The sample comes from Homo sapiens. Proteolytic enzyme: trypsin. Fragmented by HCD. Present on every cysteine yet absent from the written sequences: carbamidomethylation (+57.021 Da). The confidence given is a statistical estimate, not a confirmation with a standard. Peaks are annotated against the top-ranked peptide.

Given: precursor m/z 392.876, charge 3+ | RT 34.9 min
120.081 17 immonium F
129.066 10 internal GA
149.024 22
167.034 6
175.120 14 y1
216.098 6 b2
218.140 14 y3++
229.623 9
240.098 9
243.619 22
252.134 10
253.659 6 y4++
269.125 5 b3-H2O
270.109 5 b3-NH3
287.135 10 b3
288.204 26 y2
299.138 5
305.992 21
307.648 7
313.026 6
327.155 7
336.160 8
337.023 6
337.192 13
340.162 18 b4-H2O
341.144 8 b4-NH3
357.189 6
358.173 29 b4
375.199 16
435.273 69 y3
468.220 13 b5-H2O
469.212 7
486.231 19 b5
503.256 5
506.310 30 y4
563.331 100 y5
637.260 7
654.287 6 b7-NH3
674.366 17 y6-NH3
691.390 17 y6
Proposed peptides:
#1 QSAAQQGAFLR	0.99
Modified residues: none
Chemical formula: C50H81N17O16
Theoretical neutral mass: 1175.6047 Da
Share of listed intensity explained: 69%
Protein match: Trafficking protein particle complex subunit 8 (TRAPPC8, Q9Y2L5)
Position in protein: 634-644
Protein's organism: Homo sapiens
Measured neutral mass: 1175.606 Da
Order taken from the database: Q1-S2